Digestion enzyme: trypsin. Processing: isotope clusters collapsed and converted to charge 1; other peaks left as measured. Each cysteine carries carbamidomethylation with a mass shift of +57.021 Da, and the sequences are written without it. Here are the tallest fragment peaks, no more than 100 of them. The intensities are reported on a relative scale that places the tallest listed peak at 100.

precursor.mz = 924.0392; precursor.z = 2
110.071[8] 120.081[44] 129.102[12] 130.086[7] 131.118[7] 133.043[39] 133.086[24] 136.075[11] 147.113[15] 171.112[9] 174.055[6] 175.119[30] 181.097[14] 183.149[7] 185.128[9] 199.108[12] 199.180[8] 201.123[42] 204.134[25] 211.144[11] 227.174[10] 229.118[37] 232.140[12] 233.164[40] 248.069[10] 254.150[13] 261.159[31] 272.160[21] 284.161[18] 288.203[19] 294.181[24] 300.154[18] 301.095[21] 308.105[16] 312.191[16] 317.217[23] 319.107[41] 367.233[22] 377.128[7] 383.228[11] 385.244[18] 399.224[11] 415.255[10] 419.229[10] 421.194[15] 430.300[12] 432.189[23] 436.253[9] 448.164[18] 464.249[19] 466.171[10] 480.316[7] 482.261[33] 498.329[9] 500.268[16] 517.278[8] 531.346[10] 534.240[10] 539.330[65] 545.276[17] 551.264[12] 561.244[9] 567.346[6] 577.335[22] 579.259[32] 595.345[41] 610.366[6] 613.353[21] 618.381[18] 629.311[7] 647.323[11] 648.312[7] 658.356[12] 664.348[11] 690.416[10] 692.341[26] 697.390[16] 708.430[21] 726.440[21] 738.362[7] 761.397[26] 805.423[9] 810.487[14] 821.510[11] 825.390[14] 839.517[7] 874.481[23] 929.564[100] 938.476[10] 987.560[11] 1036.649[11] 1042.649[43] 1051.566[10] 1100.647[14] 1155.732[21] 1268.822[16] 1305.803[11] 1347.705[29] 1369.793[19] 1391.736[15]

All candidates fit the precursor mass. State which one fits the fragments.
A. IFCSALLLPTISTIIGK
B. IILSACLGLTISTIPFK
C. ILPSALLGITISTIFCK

A. Matching the b and y ions to the spectrum gives 15 for A, 5 for B and 2 for C.

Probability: 99%
Peaks accounted for:
y9+ 929.56
Imm-F 120.08
y10+ 1042.65
internal CSA 319.11
a2+ 233.16
Imm-C(cam) 133.04
b5+ 579.26
b2+ 261.16
b6+ 692.34
y2+ 204.13
internal LPT-H2O 294.18
y3+ 317.22
internal CSAL 432.19
y11+ 1155.73
internal PTISTI 613.35
internal SAL 272.16
internal CSA-H2O 301.10
y6+ 618.38
internal SALL 385.24
y12+ 1268.82
internal PTIST 500.27
internal LPT 312.19
b3+ 421.19
y1+ 147.11
internal SAL-H2O 254.15
a5+ 551.26
y1-H2O+ 129.10
y4+ 430.30
a6+ 664.35
internal PTIS 399.22
internal ISTI 415.26
internal FCSA 466.17
y5+ 531.35
b5-H2O+ 561.24
b7+ 805.42
y1-NH3+ 130.09